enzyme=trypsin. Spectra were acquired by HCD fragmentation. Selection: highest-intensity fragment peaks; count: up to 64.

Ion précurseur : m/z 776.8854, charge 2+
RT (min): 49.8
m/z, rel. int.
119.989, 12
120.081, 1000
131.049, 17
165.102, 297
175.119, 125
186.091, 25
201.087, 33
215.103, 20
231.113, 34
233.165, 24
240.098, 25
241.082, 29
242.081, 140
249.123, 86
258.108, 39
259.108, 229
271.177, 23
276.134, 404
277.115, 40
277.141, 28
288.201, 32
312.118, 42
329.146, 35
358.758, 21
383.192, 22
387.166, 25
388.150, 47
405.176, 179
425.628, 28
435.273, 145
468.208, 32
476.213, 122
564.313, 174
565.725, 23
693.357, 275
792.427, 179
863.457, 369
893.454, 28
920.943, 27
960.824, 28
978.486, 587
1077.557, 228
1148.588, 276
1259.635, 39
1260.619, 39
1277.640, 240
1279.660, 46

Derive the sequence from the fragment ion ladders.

The precursor has m/z 776.8854 and charge 2+, which gives a neutral mass of 1551.756 Da.

y series read C-terminus first; origin at water plus a proton (19.018):
y1 175.119: +156.101 = R
y2 288.201: +113.082 = L/I
y3 435.273: +147.072 = F
y4 564.313: +129.040 = E
y5 693.357: +129.044 = E
y6 792.427: +99.070 = V
y7 863.457: +71.030 = A
y8 978.486: +115.029 = D
y9 1077.557: +99.071 = V
y10 1148.588: +71.031 = A
y11 1277.640: +129.052 = a gap consistent with E
Remainder from the last y ion to MH+: 275.12 = a mass that would fit F + Q, or K + M(+15.99)

b ions read from the N-terminal end; the starting point is a proton (1.007):
b2 276.134: +275.127 = a mass that would fit F + Q, or K + M(+15.99)
b3 405.176: +129.042 = a gap consistent with E
b4 476.213: +71.037 = A

Partial sequence: <275.127><129.042>AVDAVEEFLR. I and L are not distinguished.

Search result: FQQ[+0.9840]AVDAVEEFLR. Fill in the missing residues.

Gap 275.127 -> FQ (275.127)
Gap 129.042 -> Q[+0.9840] (129.043)
Total: 1551.757 Da calculated, 1551.756 Da from the precursor.

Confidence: almost certain
Ions assigned: imm. F (120.081) | y8 (978.486) | b2 (276.134) | y7 (863.457) | y10 (1148.588) | y5 (693.357) | y11 (1277.640) | b2-NH3 (259.108) | y9 (1077.557) | b3 (405.176) | y6 (792.427) | y4 (564.313) | y3 (435.273) | y1 (175.119) | b4 (476.213) | b3-NH3 (388.150) | int. QQ[+0.9840] (258.108) | y11-NH3 (1260.619) | y11-H2O (1259.635) | int. QQ[+0.9840]A (329.146) | int. Q[+0.9840]A (201.087) | y2 (288.201) | b3-H2O (387.166) | y2-NH3 (271.177) | int. VD (215.103)